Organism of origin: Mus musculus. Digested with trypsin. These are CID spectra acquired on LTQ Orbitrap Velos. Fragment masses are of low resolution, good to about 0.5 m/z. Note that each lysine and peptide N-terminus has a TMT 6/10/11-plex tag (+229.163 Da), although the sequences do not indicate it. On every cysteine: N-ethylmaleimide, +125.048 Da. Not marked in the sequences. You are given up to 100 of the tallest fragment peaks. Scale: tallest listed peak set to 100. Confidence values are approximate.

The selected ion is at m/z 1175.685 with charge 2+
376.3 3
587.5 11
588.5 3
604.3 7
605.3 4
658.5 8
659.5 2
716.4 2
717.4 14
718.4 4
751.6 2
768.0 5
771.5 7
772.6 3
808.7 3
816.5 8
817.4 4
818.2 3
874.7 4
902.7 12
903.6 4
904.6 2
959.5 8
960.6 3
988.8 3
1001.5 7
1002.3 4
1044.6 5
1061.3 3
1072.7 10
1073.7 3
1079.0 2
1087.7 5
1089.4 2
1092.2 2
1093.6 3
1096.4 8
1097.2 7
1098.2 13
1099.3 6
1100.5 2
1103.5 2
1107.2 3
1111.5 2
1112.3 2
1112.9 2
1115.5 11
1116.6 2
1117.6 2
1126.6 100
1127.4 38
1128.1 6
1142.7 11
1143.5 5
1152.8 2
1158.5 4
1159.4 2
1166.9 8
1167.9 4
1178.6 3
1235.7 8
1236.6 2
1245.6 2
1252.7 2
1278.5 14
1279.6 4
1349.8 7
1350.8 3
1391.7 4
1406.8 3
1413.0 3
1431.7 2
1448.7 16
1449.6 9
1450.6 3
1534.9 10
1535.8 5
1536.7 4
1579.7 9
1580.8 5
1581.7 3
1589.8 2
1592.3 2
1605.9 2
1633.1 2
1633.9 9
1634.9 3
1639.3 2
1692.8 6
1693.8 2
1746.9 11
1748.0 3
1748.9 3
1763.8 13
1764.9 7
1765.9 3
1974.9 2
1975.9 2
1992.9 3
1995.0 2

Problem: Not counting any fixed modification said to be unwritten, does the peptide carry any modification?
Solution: No, there is none to report.

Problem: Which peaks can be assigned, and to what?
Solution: y10 1448.7 | y8 1278.5 | y3 717.4 | y13 1763.8 | b4 902.7 | b1 587.5 | y7 1115.5 | b12 1746.9 | b10 1534.9 | b6 1072.7 | b11 1633.9 | y11 1579.7 | y10+i 1449.6 | y4 816.5 | b7 1235.7 | b5 959.5 | b2 658.5 | b3 771.5 | b8 1349.8 | y2 604.3 | y6 1001.5 | y13+i 1764.9 | y12 1692.8 | b10+i 1535.8 | y11+i 1580.8 | a6 1044.6 | y4+i 817.4 | y6+i 1002.3 | a4 874.7 | y3+i 718.4 | y9 1391.7 | y8+i 1279.6 | b4+i 903.6 | y1 376.3 | b1+i 588.5 | b9 1406.8 | b11+i 1634.9 | b3+i 772.6 | b6+i 1073.7 | b12+i 1748.0 | b5+i 960.6 | b8+i 1350.8 | b7+i 1236.6 | a11 1605.9 | y7+i 1116.6 | b2+i 659.5 | y12+i 1693.8

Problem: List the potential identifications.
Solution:
1. KALMGLYNGQVLCK (99%)

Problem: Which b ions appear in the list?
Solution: b1, b2, b3, b4, b5, b6, b7, b8, b9, b10, b11 and b12.

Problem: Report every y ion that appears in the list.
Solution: y1, y2, y3, y4, y6, y7, y8, y9, y10, y11, y12 and y13.

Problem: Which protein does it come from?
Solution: Trifunctional enzyme subunit alpha, mitochondrial (Hadha, Q8BMS1), residues 337 to 350.